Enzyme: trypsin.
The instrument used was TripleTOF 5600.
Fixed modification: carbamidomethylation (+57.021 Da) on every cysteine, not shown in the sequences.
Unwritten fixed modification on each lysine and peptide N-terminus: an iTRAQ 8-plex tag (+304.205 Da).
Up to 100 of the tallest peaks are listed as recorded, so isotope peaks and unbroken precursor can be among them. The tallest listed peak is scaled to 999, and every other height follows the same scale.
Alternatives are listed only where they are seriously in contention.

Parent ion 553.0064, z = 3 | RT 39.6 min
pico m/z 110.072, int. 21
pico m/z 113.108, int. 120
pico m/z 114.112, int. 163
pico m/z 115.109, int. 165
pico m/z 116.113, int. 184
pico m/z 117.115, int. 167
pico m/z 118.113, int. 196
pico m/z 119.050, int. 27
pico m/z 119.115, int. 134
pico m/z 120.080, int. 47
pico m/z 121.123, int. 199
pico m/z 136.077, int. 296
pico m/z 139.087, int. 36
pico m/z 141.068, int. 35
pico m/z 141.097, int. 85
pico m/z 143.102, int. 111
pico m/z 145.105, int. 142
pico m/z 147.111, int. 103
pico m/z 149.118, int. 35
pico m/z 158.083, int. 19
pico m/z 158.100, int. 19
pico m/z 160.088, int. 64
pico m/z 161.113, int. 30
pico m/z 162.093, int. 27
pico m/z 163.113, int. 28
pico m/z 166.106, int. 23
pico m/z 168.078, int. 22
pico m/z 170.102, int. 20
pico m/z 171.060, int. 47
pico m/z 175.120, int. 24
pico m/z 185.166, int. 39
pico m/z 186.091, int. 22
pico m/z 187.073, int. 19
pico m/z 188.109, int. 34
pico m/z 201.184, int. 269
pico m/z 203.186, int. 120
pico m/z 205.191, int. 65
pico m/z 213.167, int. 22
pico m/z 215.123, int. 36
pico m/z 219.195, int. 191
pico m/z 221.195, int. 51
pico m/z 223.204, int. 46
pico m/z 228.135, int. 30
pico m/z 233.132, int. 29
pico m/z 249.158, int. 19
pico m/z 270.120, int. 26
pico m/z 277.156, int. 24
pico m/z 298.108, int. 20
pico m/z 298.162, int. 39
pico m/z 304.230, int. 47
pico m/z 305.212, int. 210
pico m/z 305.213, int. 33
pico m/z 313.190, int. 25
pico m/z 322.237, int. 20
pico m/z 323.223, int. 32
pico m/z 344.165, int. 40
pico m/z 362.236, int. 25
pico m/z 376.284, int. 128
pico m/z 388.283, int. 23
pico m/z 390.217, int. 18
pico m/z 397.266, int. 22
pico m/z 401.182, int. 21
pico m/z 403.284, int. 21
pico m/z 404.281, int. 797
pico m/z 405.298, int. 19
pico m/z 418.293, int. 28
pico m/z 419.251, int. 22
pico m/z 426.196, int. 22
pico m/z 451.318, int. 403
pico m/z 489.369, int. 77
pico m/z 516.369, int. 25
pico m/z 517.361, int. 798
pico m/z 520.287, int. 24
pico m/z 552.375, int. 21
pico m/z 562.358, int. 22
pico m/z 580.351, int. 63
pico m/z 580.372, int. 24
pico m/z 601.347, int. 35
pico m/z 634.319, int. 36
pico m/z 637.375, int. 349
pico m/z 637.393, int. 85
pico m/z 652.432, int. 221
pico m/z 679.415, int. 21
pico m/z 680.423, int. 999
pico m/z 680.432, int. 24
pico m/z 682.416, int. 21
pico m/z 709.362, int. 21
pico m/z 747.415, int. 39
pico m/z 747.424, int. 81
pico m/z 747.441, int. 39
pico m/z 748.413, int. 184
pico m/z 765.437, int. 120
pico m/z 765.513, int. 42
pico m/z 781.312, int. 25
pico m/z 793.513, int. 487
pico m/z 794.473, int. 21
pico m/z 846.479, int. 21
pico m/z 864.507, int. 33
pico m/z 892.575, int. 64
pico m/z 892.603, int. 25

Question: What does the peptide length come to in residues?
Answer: Length: 9 residues.

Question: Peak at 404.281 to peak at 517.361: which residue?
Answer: The spacing of 113.080 matches leucine or isoleucine (L/I), whose residue mass is 113.084.

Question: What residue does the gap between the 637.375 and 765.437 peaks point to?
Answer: Spacing 128.062 -> glutamine (Q), residue mass 128.059.

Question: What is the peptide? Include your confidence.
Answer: VLYLVQGEK 0.99

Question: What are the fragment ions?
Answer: 113.11 [tag reporter], 114.11 [tag reporter], 115.11 [tag reporter], 116.11 [tag reporter], 117.12 [tag reporter], 118.11 [tag reporter], 119.12 [tag reporter], 136.08 [imm(Y)], 187.07 [int. GE], 228.14 [int. VQ], 249.16 [int. LY-CO], 277.16 [int. LY], 305.21 [intact tag], 376.28 [a1], 404.28 [b1], 451.32 [y1], 489.37 [a2], 517.36 [b2], 562.36 [y2-H2O], 580.35 [y2], 637.38 [y3], 652.43 [a3], 680.43 [b3], 747.42 [y4-H2O], 748.41 [y4-NH3], 765.44 [y4], 765.51 [a4], 793.51 [b4], 846.48 [y5-H2O], 864.51 [y5], 892.58 [b5]

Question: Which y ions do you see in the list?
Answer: y1, y2, y3, y4 and y5.

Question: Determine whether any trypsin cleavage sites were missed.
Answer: The peptide contains none.

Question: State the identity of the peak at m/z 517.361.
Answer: Identity of m/z 517.361: b2 - the first 2 residues (VL), charge 1+.